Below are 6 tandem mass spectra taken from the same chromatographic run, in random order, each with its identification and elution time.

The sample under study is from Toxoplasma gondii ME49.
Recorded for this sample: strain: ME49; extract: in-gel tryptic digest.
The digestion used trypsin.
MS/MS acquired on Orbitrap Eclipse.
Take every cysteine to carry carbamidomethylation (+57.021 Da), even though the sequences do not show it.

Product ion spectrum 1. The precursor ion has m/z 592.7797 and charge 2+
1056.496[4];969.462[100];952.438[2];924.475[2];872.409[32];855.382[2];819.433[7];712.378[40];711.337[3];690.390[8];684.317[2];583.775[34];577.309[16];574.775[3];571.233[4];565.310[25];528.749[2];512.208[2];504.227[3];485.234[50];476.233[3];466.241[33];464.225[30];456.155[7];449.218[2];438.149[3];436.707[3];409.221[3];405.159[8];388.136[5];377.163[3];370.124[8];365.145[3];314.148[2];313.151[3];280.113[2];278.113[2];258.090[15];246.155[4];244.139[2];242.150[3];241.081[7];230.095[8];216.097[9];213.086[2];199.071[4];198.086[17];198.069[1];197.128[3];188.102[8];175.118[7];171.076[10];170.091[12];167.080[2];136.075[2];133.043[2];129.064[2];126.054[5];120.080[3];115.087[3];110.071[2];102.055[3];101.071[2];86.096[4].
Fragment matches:
ion	m/z
y1 +R	175.118
y2 +A	246.155
y3 +Y	409.221
y4 +G	466.241
y5 +V	565.310
y6 +F	712.378
y7 +C	872.409
y7^2+	436.707
y8 +P	969.462
y8^2+	485.234
y9 +S	1056.496
y9^2+	528.749
b2 +QS	216.097
b3 +P	313.151
y4-NH3	449.218
y7-NH3	855.382
y8-NH3	952.438
b2-H2O	198.086
b2-NH3	199.071
b4-NH3	456.155
a1	101.071
a2	188.102
precursor-H2O^2+	583.775
int PC-CO	230.095
int PC	258.090
int PCF	405.159
int PCFV	504.227
Imm-F	120.080
Imm-C(cam)	133.043
Imm-Y	136.075
Hits: {"QSPCFVGYAR": "confident"}
Retention time: 40.4 min

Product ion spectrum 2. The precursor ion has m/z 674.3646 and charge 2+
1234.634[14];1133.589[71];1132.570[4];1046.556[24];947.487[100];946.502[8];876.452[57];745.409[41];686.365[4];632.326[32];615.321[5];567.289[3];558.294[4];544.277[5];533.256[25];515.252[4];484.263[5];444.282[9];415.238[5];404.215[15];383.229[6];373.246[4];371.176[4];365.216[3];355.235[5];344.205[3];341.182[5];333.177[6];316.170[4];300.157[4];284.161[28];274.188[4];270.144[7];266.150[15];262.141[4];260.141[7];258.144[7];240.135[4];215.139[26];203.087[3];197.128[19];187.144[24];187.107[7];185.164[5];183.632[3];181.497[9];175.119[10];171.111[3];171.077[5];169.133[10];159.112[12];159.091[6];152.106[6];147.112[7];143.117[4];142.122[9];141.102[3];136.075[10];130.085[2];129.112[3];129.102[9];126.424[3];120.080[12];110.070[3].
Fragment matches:
ion	m/z
y1 +K	147.112
y2 +D	262.141
y3 +A	333.177
y4 +A	404.215
y5 +E	533.256
y6 +V	632.326
y7 +L	745.409
y8 +M	876.452
y9 +A	947.487
y10 +V	1046.556
y11 +S	1133.589
y12 +T	1234.634
b2 +LT	215.139
y1-H2O	129.102
y1-NH3	130.085
y5-H2O	515.252
y11-H2O^2+	558.294
b2-H2O	197.128
b3-H2O	284.161
b4-H2O	383.229
a2	187.144
int VA-CO	143.117
int SV-CO	159.112
int VA	171.111
int SV	187.107
int AM	203.087
int SVA-H2O	240.135
int SVA	258.144
int VEA	300.157
int AML	316.170
int VAML	415.238
Hits: {"LTSVAMLVEAADK": "confident"}
Retention time: 79.5 min

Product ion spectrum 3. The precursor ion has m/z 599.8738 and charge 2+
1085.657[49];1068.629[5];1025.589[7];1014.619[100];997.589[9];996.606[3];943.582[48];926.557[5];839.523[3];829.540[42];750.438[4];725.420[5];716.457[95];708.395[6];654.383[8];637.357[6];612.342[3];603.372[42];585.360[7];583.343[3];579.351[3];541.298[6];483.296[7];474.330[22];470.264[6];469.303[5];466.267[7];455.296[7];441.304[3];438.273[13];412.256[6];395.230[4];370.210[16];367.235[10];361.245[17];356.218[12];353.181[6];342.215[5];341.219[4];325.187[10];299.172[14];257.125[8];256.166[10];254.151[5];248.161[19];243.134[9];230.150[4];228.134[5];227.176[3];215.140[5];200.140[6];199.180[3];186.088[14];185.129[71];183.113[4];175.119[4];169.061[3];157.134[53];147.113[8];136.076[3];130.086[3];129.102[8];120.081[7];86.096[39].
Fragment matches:
ion	m/z
y1 +K	147.113
y2 +T	248.161
y3 +L	361.245
y4 +L	474.330
y5 +E	603.372
y6 +L	716.457
y7 +L	829.540
y8 +N	943.582
y9 +A	1014.619
y10 +A	1085.657
b2 +LA	185.129
b3 +A	256.166
b4 +N	370.210
b5 +L	483.296
b7 +LE	725.420
y1-H2O	129.102
y1-NH3	130.086
y2-H2O	230.150
y5-H2O	585.360
y8-NH3	926.557
y9-H2O	996.606
y9-NH3	997.589
y10-NH3	1068.629
b4-NH3	353.181
b5-NH3	466.267
b6-NH3	579.351
b7-NH3	708.395
a2	157.134
a4	342.215
a5	455.296
int AN	186.088
int LL-CO	199.180
int NL-CO	200.140
int LT	215.140
int LL	227.176
int NL	228.134
int LE	243.134
int AAN	257.125
int ANL	299.172
int NLL	341.219
int LLE	356.218
int ANLL	412.256
int LLEL	469.303
int NLLE	470.264
Imm-L/I	86.096
Hits: {"LAANLLELLTK": "confident"}
Retention time: 100.7 min

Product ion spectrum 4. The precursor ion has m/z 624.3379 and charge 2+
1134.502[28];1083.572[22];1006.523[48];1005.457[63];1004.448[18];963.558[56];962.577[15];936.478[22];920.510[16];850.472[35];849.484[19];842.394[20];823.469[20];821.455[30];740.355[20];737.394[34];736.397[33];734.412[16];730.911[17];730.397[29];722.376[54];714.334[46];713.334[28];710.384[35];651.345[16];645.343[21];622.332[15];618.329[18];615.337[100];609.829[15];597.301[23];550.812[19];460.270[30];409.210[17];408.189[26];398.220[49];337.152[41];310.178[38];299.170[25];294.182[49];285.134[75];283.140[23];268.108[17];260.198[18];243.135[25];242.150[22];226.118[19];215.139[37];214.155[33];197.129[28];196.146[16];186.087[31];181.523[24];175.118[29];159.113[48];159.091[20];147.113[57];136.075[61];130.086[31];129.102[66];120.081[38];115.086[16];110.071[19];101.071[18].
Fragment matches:
ion	m/z
y1 +K	147.113
y2 +F	294.182
y3 +D	409.210
y5 +EL	651.345
y6 +A	722.376
y7 +V	821.455
y9 +GQ	1006.523
b2 +QL	242.150
b3 +G	299.170
y1-H2O	129.102
y1-NH3	130.086
b9-H2O	936.478
a1	101.071
a2	214.155
precursor-H2O^2+	615.337
Imm-F	120.081
Hits: {"QLGQVAELDFK": "confident"}
Retention time: 68.3 min

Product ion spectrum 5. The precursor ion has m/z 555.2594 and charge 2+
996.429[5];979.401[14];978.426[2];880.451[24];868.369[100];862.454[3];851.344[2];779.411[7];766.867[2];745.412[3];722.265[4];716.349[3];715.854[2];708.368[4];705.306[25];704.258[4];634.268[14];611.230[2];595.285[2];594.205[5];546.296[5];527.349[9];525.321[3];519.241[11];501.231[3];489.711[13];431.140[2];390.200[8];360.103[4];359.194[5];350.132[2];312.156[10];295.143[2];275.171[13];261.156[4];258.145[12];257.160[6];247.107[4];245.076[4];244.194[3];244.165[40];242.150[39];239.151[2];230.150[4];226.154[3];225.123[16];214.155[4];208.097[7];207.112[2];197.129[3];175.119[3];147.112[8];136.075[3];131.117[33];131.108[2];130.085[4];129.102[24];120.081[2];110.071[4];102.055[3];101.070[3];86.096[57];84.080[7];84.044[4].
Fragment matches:
ion	m/z
y1 +K	147.112
y2 +Q	275.171
y3 +D	390.200
y4 +E	519.241
y5 +D	634.268
y6 +A	705.306
y7 +Y	868.369
y8 +Q	996.429
b2 +LQ	242.150
y1-H2O	129.102
y1-NH3	130.085
y2-H2O	257.160
y2-NH3	258.145
y4-H2O	501.231
y7-NH3	851.344
y8-NH3	979.401
y8-H2O^2+	489.711
b2-NH3	225.123
a2	214.155
int DE	245.076
int DED	360.103
int ADED	431.140
Imm-E-H2O	84.044
Imm-K-NH3	84.080
Imm-L/I	86.096
Imm-Q	101.070
Imm-E	102.055
Imm-Y	136.075
Hits: {"LQYADEDQK": "confident"}
Retention time: 15.8 min

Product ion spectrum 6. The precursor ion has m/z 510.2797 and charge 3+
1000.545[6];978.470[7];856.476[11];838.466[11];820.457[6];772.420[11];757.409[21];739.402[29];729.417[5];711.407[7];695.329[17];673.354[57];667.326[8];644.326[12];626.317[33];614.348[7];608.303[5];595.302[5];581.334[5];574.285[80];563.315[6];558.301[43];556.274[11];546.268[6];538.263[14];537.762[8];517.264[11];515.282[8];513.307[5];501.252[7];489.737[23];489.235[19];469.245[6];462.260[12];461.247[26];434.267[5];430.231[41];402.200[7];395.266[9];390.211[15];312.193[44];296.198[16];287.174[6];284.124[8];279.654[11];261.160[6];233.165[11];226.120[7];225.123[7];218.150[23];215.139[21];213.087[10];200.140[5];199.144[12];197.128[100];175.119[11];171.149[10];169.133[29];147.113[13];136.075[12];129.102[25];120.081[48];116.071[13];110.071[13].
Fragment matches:
ion	m/z
y1 +K	147.113
y2 +A	218.150
y4 +PD	430.231
y5 +S	517.264
y6 +G	574.285
y7 +V	673.354
y8 +V	772.420
y10 +DI	1000.545
b6	644.326
b7 +I	757.409
b8 +V	856.476
y1-H2O	129.102
y2-H2O	200.140
y6-H2O	556.274
b2-H2O	225.123
b6-H2O	626.317
b7-H2O	739.402
b8-H2O	838.466
a2	215.139
a7	729.417
int PDA	284.124
int TGK	287.174
int TGKD	402.200
Hits: {"ELTGKDIVVGSPDAK": "confident"}
Retention time: 38.9 min